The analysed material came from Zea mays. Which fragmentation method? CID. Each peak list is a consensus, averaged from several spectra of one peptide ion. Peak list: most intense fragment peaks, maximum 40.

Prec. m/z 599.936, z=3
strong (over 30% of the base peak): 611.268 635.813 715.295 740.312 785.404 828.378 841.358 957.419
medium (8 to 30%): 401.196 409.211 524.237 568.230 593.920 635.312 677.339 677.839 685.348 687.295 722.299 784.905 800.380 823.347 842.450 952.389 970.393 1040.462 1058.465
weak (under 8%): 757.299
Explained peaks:
409.21  y3
524.24  y4
568.23  b5
593.92  parent-H2O+++
611.27  y5
687.30  a6
715.30  b6
722.30  y6-H2O
740.31  y6
800.38  a7
823.35  y7-H2O
828.38  b7
841.36  y7
952.39  y8-H2O
957.42  b8
970.39  y8
1040.46  b9-H2O
1058.47  b9
What it could be: {"SLDHDFLETESDSFR": "near certain, 99%"}
Modified residues: none; Chemical formula: C77H112N20O30; Intensity explained: 74%; Cleavages seen: 8 of 14; Order not fixed by the main ion series: S1-D5, S13-R15